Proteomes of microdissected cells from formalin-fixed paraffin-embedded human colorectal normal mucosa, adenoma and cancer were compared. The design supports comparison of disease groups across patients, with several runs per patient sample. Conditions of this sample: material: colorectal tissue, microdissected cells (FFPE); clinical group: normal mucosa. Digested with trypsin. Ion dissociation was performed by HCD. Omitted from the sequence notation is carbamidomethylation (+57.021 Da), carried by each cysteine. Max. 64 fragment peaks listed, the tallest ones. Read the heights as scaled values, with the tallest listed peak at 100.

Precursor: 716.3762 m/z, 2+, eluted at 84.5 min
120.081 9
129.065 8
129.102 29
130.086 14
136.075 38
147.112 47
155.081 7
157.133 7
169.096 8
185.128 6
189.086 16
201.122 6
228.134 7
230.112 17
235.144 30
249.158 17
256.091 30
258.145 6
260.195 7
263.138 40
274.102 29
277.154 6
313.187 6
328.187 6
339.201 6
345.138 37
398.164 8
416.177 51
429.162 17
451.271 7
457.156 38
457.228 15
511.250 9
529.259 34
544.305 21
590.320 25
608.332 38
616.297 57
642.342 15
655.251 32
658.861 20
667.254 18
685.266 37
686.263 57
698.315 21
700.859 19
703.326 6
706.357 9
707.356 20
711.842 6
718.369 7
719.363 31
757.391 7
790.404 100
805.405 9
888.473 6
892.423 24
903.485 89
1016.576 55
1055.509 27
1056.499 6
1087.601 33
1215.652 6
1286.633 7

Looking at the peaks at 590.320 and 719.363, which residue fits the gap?
The peaks are 129.043 apart, matching glutamate (E) with residue mass 129.043.

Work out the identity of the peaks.
y1 +K (147.112), y5 (590.320), y6 +E (719.363), y7 +A (790.404), y8 +L (903.485), y9 +L (1016.576), y10 +A (1087.601), y10(2+) (544.305), y12 +GA (1215.652), y12(2+) (608.332), y13(2+) +T (658.861), b3 +DTG (274.102), b4 +A (345.138), b5 +A (416.177), b6 +L (529.259), b7 +L (642.342), y1-H2O (129.102), y1-NH3 (130.086), y2-H2O (258.145), b3-H2O (256.091), b5-H2O (398.164), b6-H2O (511.250), a2 (189.086), p-H2O(2+) (707.356), internal-GA (129.065), internal-AL-CO (157.133), internal-AL (185.128), internal-TGA (230.112), internal-GAAL (313.187)

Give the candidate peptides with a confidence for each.
DTGAALLAESRAEK
Estimated confidence: 0.99

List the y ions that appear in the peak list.
y1, y5, y6, y7, y8, y9, y10, y12 and y13.

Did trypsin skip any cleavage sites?
The number of missed sites is 1: after R11.

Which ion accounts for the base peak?
The m/z 790.404 peak is y7, meaning the last 7 residues (AESRAEK), charge 1+.